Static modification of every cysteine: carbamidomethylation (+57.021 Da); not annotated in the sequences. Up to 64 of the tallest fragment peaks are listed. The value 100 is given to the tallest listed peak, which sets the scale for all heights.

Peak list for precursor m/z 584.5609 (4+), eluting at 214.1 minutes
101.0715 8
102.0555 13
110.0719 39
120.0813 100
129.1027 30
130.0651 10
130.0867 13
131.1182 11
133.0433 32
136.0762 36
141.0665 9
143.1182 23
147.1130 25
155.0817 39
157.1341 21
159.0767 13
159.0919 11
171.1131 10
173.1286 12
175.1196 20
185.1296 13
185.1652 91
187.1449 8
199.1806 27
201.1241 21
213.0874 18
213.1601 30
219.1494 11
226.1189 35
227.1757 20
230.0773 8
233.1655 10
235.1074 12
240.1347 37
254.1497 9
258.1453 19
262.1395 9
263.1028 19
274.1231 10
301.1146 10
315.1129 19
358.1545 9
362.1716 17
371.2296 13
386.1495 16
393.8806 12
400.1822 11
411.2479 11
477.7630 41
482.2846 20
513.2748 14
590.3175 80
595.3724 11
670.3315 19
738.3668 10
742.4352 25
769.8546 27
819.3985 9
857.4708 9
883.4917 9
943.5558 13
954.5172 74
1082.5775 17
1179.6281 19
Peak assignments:
120.0813 → immonium F
185.1652 → internal-VL-CO
590.3175 → y11++
954.5172 → y8
477.7630 → y8++
110.0719 → immonium H
155.0817 → internal-PG
240.1347 → b3-H2O
226.1189 → internal-PGA
133.0433 → immonium C(cam)
213.1601 → internal-VL
199.1806 → internal-LL-CO
742.4352 → y6
157.1341 → internal-LA-CO
201.1241 → internal-TV
175.1196 → y1
482.2846 → y4
227.1757 → internal-LL
670.3315 → y12++
1179.6281 → y11
258.1453 → b3
315.1129 → internal-CPG
263.1028 → internal-DF
213.0874 → internal-PD
1082.5775 → y10
386.1495 → internal-CPGA
513.2748 → y9++
185.1296 → internal-LA
159.0767 → b2
371.2296 → b4
235.1074 → internal-DF-CO
173.1286 → internal-TV-CO
393.8806 → y11+++
400.1822 → internal-ADNV
411.2479 → y3
595.3724 → y5
274.1231 → internal-IC
301.1146 → internal-ADN
883.4917 → b9
857.4708 → y7
141.0665 → b2-H2O
230.0773 → internal-DN
Call: GTVLLADNVICPGAPDFLAHVR [0.99]
Theoretical neutral mass: 2334.2154 Da
Precursor error: -0.4 ppm
Explained intensity: 77%
Backbone bonds with an ion: 15 of 21
Protein match: Catechol O-methyltransferase (COMT, P21964)
Organism: Homo sapiens
Observed mass: 2334.214 Da
Order taken from the database: G1-T2, L5-V9, H20-V21

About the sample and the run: Species of origin: Homo sapiens. Sample details: material: cells; extract: HLA class I bound peptides (immunoprecipitation); fraction: SCX fraction 3. Spectra were acquired by HCD fragmentation.